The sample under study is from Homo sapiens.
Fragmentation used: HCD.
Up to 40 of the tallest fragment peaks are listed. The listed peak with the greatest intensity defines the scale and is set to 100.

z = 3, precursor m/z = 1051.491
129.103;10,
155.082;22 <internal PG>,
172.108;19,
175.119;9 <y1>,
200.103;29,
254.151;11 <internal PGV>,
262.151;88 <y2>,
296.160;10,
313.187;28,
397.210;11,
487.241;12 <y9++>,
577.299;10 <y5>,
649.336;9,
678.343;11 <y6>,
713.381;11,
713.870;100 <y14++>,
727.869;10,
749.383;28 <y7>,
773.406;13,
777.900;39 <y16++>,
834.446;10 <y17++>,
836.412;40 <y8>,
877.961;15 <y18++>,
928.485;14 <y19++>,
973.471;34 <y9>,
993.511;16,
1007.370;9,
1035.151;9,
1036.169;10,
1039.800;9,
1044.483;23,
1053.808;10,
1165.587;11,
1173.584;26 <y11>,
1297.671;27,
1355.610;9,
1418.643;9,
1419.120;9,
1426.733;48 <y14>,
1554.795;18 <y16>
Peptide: (carb)-ALTSC(cam)GFDC(cam)LETSIGAPGVSIHSATSLDSR
Certainty: 90%
PTMs: carbamylation on the N-terminus, carbamidomethylation on C5 and carbamidomethylation on C9; Intensity explained: 64%; Bond coverage: 13 of 29; Protein: Mevalonate kinase (MVK, Q03426); Residues: 359-388; Protein's organism: Homo sapiens; Neutral mass: 3151.451 Da; Order not fixed by the main ion series: A1-E11, G15-A16, P17-V19, S20-I21, S26-D28